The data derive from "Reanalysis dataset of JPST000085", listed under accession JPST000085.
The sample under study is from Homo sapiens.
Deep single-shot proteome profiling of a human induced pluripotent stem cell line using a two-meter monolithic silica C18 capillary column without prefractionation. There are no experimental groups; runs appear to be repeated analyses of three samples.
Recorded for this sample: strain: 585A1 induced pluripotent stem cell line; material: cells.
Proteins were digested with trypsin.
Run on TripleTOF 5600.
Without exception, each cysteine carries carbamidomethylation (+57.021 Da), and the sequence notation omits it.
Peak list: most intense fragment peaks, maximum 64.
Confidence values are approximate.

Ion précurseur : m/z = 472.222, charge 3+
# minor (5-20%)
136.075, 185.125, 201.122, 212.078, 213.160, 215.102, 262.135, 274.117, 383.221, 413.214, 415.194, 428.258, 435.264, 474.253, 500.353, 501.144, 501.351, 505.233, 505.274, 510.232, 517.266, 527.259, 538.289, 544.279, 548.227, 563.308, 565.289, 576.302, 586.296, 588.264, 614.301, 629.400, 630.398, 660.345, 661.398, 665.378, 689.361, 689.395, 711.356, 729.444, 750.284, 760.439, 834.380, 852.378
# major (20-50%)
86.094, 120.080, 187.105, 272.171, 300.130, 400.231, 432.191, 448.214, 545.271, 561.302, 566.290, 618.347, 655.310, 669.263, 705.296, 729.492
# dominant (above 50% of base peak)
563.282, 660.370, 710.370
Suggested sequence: TGICICFYQPR, 0.99
Mods: only the fixed ones; Elemental formula: C62H95N17O17S2; Calculated mass: 1413.6533 Da; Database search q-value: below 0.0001; From protein: ATP-dependent RNA helicase DDX50 (DDX50, Q9BQ39); Position in protein: 485-495; Species: Homo sapiens; Order taken from the database: T1-C4, P10-R11
Labelled peaks: 86.09: L/I immonium, 120.08: F immonium, 136.08: Y immonium, 272.17: y2, 400.23: y3, 432.19: b4, 527.26: b5-H2O, 545.27: b5, 705.30: b6, 710.37: y5, 834.38: b7-H2O, 852.38: b7